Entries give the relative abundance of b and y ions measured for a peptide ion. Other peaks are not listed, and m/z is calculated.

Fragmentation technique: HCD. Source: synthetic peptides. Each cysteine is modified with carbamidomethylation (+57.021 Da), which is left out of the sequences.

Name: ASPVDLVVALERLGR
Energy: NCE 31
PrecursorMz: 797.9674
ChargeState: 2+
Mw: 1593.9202
mz: [159.076,175.119,232.140,256.129,345.224,355.198,407.748,457.283,470.225,501.326,506.817,563.359,583.309,620.872,630.368,682.377,710.912,718.933,743.452,762.449,781.445,814.489,913.558,1012.626,1094.609,1125.710,1240.737,1250.710,1339.806,1420.816]
intensity: [20,140,40,30,70,30,10,40,50,150,30,1000,100,60,30,100,70,610,60,90,50,120,130,70,20,20,40,20,10,50]
annotation: ["b2","y1","y2","b3","y3","b4","y7²⁺","y8²⁺","b5","y4","y9²⁺","y10²⁺","b6","y11²⁺","y5","b7","b14²⁺","y13²⁺","y6","y14²⁺","b8","y7","y8","y9","b11","y10","y11","b12","y12","b14"]

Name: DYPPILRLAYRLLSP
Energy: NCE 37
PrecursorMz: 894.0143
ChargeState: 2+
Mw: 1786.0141
mz: [116.071,203.103,279.098,376.150,473.203,544.832,585.372,601.374,657.916,679.883,706.443,736.425,748.435,754.969,792.967,819.472,836.501,855.472,932.556,1201.742,1411.878]
intensity: [160,200,110,40,10,20,20,20,20,80,140,20,30,250,20,50,1000,20,80,10,20]
annotation: ["y1","y2","b2","b3","b4","y9²⁺","y5","y10²⁺","y11²⁺","b11²⁺","y12²⁺","b12²⁺","y6","y13²⁺","b13²⁺","y7","y14²⁺","b7","y8","y10","y12"]

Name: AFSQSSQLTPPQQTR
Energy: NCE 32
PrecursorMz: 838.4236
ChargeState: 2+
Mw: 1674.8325
mz: [175.119,219.113,276.167,306.145,404.225,434.203,521.235,629.337,726.389,736.326,827.437,849.410,940.521,950.458,1068.580,1155.612,1242.644,1457.734]
intensity: [20,70,20,20,20,10,30,60,1000,10,280,20,150,20,70,120,130,20]
annotation: ["y1","b2","y2","b3","y3","b4","b5","y5","y6","b7","y7","b8","y8","b9","y9","y10","y11","y13"]

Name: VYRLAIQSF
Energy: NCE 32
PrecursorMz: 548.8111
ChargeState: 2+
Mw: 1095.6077
mz: [166.086,253.118,263.139,302.184,358.726,381.177,419.240,422.756,466.272,532.324,603.361,716.445,834.483,844.504,931.536,997.547]
intensity: [980,760,50,40,30,50,150,40,30,60,720,1000,100,970,200,70]
annotation: ["y1","y2","b2","b5²⁺","b6²⁺","y3","b3","b7²⁺","b8²⁺","b4","b5","b6","y7","b7","b8","y8"]

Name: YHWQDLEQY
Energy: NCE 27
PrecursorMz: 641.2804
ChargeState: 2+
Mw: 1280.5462
mz: [182.081,301.130,310.140,365.651,439.182,486.714,487.209,550.743,615.267,730.294,843.378,972.421,981.431,1100.480]
intensity: [650,320,350,100,30,190,310,50,220,640,900,1000,10,380]
annotation: ["y1","b2","y2","b5²⁺","y3","b7²⁺","b3","b8²⁺","b4","b5","b6","b7","y7","b8"]

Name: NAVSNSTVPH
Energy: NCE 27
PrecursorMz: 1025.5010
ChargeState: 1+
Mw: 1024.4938
mz: [156.077,253.130,285.156,352.198,372.188,486.231,540.278,573.263,654.321,674.310,741.353,773.379,840.421]
intensity: [120,1000,170,130,50,70,70,130,40,190,130,410,60]
annotation: ["y1","y2","b3","y3","b4","b5","y5","b6","y6","b7","y7","b8","y8"]

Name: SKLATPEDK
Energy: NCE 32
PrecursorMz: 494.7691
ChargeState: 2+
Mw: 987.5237
mz: [147.113,216.134,251.155,262.140,329.218,391.182,400.255,451.253,488.235,501.303,589.283,660.320,727.398,773.404,842.425]
intensity: [210,620,40,310,270,30,70,140,1000,60,320,570,30,980,20]
annotation: ["y1","b2","b5²⁺","y2","b3","y3","b4","y8²⁺","y4","b5","y5","y6","b7","y7","b8"]

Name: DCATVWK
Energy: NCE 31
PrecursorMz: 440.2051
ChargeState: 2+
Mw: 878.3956
mz: [147.113,276.065,333.192,347.102,382.692,432.261,448.150,533.308,604.345,764.376]
intensity: [250,360,890,60,110,190,40,440,1000,40]
annotation: ["y1","b2","y2","b3","y6²⁺","y3","b4","y4","y5","y6"]

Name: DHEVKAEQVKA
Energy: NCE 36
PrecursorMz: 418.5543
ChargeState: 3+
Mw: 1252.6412
mz: [218.150,253.093,317.218,340.672,382.136,405.193,445.277,469.222,481.204,574.320,645.357,809.379,937.437]
intensity: [320,1000,40,30,940,30,60,30,350,60,70,40,30]
annotation: ["y2","b2","y3","b6²⁺","b3","b7²⁺","y4","b8²⁺","b4","y5","y6","b7","b8"]

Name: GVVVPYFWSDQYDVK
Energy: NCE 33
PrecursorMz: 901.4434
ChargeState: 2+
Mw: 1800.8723
mz: [147.113,157.097,246.181,256.166,355.234,361.208,524.271,594.272,652.330,724.330,767.357,773.864,854.389,1040.468,1187.537,1350.600,1447.653,1546.721]
intensity: [40,220,60,1000,50,30,50,50,100,90,70,20,160,180,180,80,400,20]
annotation: ["y1","b2","y2","b3","b4","y3","y4","y9²⁺","y5","y11²⁺","y6","y12²⁺","y7","y8","y9","y10","y11","y12"]

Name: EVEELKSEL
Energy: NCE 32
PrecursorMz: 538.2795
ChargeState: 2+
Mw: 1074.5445
mz: [132.102,229.118,348.177,358.161,476.271,487.203,589.356,718.398,847.441,944.457]
intensity: [1000,375,62,42,1000,83,688,458,625,42]
annotation: ["y1","b2","y3","b3","y4","b4","y5","y6","y7","b8"]

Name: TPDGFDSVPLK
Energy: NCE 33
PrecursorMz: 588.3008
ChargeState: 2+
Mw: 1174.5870
mz: [147.113,199.108,260.197,314.135,357.250,371.156,456.318,518.225,537.777,543.350,633.251,658.377,720.284,805.445,819.352,862.467,977.494,1074.547]
intensity: [250,150,100,80,1000,50,40,20,610,130,40,150,40,60,80,240,350,50]
annotation: ["y1","b2","y2","b3","y3","b4","y4","b5","y10²⁺","y5","b6","y6","b7","y7","b8","y8","y9","y10"]